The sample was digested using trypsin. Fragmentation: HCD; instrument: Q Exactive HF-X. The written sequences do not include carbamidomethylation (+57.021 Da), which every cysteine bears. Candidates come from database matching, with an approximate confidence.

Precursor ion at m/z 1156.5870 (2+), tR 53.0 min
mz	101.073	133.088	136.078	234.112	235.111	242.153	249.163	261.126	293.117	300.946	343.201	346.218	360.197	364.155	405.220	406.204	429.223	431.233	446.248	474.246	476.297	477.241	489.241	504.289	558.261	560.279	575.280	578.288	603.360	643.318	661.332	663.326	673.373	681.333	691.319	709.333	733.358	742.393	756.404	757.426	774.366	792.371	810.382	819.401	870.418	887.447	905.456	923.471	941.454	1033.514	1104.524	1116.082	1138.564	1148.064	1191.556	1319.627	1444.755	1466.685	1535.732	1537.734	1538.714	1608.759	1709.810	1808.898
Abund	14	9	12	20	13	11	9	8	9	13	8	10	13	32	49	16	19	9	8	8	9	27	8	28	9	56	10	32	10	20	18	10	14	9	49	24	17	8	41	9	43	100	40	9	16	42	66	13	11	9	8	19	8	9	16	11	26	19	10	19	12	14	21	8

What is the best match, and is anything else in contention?
YLQVVTAAFQSYAHGTNDAQK 99%

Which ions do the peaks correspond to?
346.218: y3 +AQK
733.358: y7
870.418: y8 +H
941.454: y9 +A
1104.524: y10 +Y
1191.556: y11 +S
1319.627: y12 +Q
1466.685: y13 +F
1537.734: y14 +A
1608.759: y15 +A
1709.810: y16 +T
405.220: b3 +YLQ
504.289: b4 +V
603.360: b5 +V
558.261: y5-NH3
249.163: a2
476.297: a4
1148.064: prec-NH3 2+
343.201: int VTAA
101.073: Q immonium
136.078: Y immonium

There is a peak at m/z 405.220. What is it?
Ion: b3. m/z: 405.220. Corresponds to the first 3 residues (YLQ), charge 1+.

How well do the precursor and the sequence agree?
The m/z calculates to 1156.5689, so the error is +15.6 ppm.

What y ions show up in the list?
y3, y7, y8, y9, y10, y11, y12, y13, y14, y15 and y16.

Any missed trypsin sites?
Count: 0.